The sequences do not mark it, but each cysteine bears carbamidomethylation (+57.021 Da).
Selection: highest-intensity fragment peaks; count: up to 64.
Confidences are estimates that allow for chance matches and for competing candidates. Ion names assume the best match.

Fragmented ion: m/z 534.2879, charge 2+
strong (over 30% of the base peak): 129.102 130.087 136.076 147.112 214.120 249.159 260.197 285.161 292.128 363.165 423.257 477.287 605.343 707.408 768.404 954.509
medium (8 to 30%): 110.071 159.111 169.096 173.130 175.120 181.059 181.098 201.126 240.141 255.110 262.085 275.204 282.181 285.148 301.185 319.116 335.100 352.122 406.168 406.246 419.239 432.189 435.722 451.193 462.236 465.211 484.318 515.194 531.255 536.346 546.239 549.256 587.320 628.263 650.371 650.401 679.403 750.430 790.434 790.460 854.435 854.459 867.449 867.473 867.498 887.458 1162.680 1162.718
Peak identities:
mz,ion
147.112,y1 +K
260.197,y2 +L
423.257,y3 +Y
536.346,y4 +I
707.408,y6 +GN
854.435,y7 +M(+15.99)
214.120,b2 +VN
129.102,y1-H2O
130.087,y1-NH3
515.194,b5-NH3
432.189,internal-M(+15.99)GNI
136.076,imm. Y
Assignment: VNM(+15.99)GNIYLK (fairly high)
Modified residues: oxidation on M3
Theoretical neutral mass: 1066.5481 Da
Share of listed intensity explained: 32%
Cleavages seen: 6 of 8
Protein's organism: Mus musculus
Observed mass: 1066.561 Da
Residues whose order the peaks leave open: V1-N2, G4-N5

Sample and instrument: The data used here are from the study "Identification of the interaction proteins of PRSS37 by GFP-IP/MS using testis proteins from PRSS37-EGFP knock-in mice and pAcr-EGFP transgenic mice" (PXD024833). organism=Mus musculus. The sample: material: testis; genotype: PRSS37-EGFP knock-in heterozygous; extract: anti-GFP immunoprecipitation. Protein digestion was performed with trypsin. MS instrument: TripleTOF 5600.